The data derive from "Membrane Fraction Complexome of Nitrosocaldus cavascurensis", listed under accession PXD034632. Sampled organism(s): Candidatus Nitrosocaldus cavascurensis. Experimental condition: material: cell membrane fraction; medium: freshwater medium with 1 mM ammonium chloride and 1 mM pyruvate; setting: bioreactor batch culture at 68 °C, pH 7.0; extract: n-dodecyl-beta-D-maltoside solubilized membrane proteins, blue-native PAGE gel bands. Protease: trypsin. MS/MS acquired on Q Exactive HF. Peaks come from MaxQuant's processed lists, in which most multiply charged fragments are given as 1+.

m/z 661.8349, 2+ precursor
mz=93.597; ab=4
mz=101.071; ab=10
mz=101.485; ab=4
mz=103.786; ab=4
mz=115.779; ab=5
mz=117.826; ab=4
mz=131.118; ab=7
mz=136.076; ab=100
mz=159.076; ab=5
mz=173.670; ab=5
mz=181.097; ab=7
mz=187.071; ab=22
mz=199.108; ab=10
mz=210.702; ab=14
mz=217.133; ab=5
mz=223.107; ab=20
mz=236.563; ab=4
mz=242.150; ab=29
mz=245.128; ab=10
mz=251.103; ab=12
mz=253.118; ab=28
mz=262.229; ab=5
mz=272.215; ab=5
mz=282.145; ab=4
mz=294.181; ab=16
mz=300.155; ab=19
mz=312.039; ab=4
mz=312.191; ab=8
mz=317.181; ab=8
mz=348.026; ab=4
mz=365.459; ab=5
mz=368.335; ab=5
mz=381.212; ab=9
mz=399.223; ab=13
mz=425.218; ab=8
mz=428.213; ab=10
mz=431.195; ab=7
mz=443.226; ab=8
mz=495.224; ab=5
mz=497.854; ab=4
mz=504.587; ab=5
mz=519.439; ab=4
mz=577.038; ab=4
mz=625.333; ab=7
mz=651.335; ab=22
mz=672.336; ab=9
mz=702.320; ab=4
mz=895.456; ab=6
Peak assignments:
mz,ion
253.12,y(2)
651.34,y(6)
895.46,y(8)
187.07,b(2)
300.16,b(3)
428.21,b(4)
672.34,b(6)
282.15,b(3)-H2O
159.08,a(2)
181.10,internal PT-H2O
199.11,internal PT
217.13,internal PF-CO
223.11,internal SY-CO
242.15,internal IQ
245.13,internal PF
251.10,internal SY
294.18,internal PTL-H2O
312.19,internal PTL
399.22,internal PTLS
443.23,internal PFPT
101.07,imm Q
136.08,imm Y
Rank 1: GEIQPFPTLSYA - more likely than not